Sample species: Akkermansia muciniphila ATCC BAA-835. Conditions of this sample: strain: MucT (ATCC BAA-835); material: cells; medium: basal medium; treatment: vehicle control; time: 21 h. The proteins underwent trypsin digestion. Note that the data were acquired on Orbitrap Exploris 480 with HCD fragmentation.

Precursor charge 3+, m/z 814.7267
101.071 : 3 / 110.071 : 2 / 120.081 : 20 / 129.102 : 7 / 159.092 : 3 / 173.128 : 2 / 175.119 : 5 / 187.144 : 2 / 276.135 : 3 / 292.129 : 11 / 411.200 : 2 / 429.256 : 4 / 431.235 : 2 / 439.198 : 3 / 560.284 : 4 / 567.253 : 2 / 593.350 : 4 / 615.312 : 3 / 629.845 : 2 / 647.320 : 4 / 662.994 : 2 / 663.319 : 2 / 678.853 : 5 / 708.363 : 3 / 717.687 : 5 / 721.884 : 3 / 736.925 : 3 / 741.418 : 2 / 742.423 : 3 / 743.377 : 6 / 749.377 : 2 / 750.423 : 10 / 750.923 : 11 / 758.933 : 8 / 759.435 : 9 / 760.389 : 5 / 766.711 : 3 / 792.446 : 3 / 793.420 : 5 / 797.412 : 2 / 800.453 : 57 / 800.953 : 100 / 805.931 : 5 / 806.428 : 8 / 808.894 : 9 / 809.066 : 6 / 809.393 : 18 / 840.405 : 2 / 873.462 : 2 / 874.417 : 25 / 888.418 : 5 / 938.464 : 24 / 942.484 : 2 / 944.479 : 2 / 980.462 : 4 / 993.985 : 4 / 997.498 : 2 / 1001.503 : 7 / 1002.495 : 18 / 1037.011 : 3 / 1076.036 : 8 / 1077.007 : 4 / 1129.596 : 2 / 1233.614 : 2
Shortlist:
* SGFFQKMMEQQRAALEEQQR: very high, 99%
Mods: none; Elemental formula: C103H164N32O33S2; Theoretical neutral mass: 2441.1580 Da; Matched intensity: 32%; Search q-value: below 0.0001; Species: Akkermansia muciniphila; Measured neutral mass: 2441.158 Da
Peaks accounted for: imm(Q) = 101.071, imm(F) = 120.081, y(1) = 175.119, b(3) = 292.129, a(4) = 411.200, y(3) = 431.235, b(4) = 439.198, y(4) = 560.284, b(5) = 567.253, y(11)^2+ = 678.853, y(17)^3+ = 717.687, y(12)^2+ = 743.377, y(18)^3+ = 766.711, y(13)^2+ = 808.894, y(14)^2+ = 874.417, y(15)^2+ = 938.464, y(8) = 944.479, y(16)-NH3^2+ = 993.985, y(16)^2+ = 1002.495, y(17)^2+ = 1076.036